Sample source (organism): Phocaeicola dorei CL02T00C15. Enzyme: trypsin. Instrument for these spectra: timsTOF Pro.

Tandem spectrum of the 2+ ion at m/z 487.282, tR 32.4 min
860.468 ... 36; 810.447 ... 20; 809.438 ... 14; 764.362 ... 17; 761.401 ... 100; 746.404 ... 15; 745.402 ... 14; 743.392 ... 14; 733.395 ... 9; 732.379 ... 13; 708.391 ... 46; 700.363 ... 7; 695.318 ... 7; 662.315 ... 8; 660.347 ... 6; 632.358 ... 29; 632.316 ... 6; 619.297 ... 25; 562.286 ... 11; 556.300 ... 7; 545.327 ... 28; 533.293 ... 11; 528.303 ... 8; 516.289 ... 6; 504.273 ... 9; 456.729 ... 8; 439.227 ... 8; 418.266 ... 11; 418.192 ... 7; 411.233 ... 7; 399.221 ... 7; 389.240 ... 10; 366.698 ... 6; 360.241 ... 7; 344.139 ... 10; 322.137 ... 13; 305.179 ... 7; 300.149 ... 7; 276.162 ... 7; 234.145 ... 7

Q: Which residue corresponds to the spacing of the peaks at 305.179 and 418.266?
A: A difference of 113.087 is observed; it matches leucine or isoleucine (L/I), residue mass 113.084.

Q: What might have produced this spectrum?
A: IVEVDIASK
How sure: 99%

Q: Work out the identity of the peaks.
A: y2 (234.15) | y3 (305.18) | internal-VDIA (399.22) | y4 (418.27) | a5 (528.30) | y5 (533.29) | b5 (556.30) | y6 (632.36) | y7-H2O (743.39) | y7 (761.40) | b8-H2O (809.44) | y8 (860.47)

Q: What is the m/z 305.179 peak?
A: The peak at m/z 305.179 is y3: the last 3 residues (ASK), charge 1+.